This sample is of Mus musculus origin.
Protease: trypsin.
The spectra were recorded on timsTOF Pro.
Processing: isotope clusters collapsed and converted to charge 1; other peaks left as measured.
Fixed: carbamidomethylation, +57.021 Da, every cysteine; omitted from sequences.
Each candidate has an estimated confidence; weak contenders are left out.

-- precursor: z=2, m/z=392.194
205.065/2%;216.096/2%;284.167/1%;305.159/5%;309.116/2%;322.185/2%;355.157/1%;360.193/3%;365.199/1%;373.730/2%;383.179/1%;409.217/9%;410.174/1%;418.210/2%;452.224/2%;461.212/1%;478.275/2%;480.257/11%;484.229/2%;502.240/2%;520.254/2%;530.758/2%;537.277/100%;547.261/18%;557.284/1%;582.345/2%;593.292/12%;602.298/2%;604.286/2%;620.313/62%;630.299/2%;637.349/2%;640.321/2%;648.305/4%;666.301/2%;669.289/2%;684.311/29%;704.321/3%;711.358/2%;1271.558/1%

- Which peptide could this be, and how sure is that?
  VM[+15.9949]GASFR
Estimated probability: 99%
Other candidates: none

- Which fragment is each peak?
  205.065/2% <int(M[+15.9949]G)>;216.096/2% <int(GAS)>;284.167/1% <unassigned>;305.159/5% <y2-NH3>;309.116/2% <unassigned>;322.185/2% <y2>;355.157/1% <unassigned>;360.193/3% <parent-CH4SO++>;365.199/1% <unassigned>;373.730/2% <unassigned>;383.179/1% <unassigned>;409.217/9% <y3>;410.174/1% <unassigned>;418.210/2% <unassigned>;452.224/2% <unassigned>;461.212/1% <unassigned>;478.275/2% <unassigned>;480.257/11% <y4>;484.229/2% <unassigned>;502.240/2% <unassigned>;520.254/2% <y5-NH3>;530.758/2% <unassigned>;537.277/100% <y5>;547.261/18% <unassigned>;557.284/1% <unassigned>;582.345/2% <unassigned>;593.292/12% <unassigned>;602.298/2% <unassigned>;604.286/2% <unassigned>;620.313/62% <y6-CH4SO>;630.299/2% <unassigned>;637.349/2% <unassigned>;640.321/2% <unassigned>;648.305/4% <unassigned>;666.301/2% <y6-H2O>;669.289/2% <unassigned>;684.311/29% <y6>;704.321/3% <unassigned>;711.358/2% <unassigned>;1271.558/1% <unassigned>

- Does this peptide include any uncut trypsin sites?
  No site was missed.

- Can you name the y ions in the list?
  y2, y3, y4, y5 and y6.